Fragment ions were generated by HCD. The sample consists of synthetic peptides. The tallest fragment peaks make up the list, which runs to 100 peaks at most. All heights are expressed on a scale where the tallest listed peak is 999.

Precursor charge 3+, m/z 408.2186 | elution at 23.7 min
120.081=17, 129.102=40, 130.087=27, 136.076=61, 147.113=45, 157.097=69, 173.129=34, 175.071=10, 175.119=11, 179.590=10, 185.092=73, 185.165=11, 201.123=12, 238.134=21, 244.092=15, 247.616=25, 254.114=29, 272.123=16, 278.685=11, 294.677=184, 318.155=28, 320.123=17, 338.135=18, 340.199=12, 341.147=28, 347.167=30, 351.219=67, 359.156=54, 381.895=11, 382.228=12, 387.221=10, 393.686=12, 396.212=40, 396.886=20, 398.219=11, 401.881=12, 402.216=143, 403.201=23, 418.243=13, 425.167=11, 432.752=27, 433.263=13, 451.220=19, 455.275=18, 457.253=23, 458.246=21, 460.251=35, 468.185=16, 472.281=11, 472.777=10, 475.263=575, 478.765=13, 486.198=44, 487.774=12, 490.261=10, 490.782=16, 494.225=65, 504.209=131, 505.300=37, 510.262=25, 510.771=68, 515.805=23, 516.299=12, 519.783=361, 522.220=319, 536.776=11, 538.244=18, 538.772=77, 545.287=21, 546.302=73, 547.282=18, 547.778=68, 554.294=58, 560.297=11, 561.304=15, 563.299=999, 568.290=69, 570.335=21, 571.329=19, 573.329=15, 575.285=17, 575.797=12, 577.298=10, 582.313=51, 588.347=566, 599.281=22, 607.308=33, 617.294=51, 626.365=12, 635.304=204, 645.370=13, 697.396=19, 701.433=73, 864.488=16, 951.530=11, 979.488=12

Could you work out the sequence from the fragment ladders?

For the precursor at m/z 408.2186 in charge state 3+, the neutral mass is 1221.634 Da.

The y series goes from the C-terminus, and its starting value is water plus a proton (19.018):
y1 147.113: +128.095 = K
y3 418.243: +271.130 = a gap that fits D + R (order open)
y4 475.263: +57.020 = G
y5 588.347: +113.084 = L/I
y6 701.433: +113.086 = L/I
y7 864.488: +163.055 = Y
y8 951.530: +87.042 = S
Delta mass, final y ion to intact peptide (MH+): 271.11 = a gap that fits D + R (order open)

Starting from a proton (1.007), the b series reads from the N-terminus:
b2 185.092: +184.085 = a gap that fits P + S (order open)
b3 272.123: +87.031 = S
b4 359.156: +87.033 = S
b5 522.220: +163.064 = Y
b6 635.304: +113.084 = L/I

Partial sequence: [gap 184.085]SSYLLG[gap 271.130]K. Mass does not tell L from I, so L stands for either.

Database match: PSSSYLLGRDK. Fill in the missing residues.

184.085 Da is PS, whose residues add up to 184.085.
271.130 Da is RD, whose residues add up to 271.128.
Its calculated mass is 1221.635 Da, and the precursor gives 1221.634.

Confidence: secure
Assignments: 129.102 y1-H2O | 130.087 y1-NH3 | 136.076 immonium Y | 147.113 y1 | 157.097 a2 | 175.071 int SS | 185.092 b2 | 238.134 y4++ | 254.114 b3-H2O | 272.123 b3 | 294.677 y5++ | 320.123 int SSY-H2O | 338.135 int SSY | 341.147 b4-H2O | 351.219 y6++ | 359.156 b4 | 402.216 p-H2O+++ | 418.243 y3 | 425.167 int SSSY | 432.752 y7++ | 451.220 int SSYL | 457.253 y4-H2O | 475.263 y4 | 494.225 a5 | 504.209 b5-H2O | 519.783 y9++ | 522.220 b5 | 538.772 b10++ | 554.294 y10-H2O++ | 563.299 y10++ | 570.335 y5-H2O | 588.347 y5 | 607.308 a6 | 617.294 b6-H2O | 635.304 b6 | 701.433 y6 | 864.488 y7 | 951.530 y8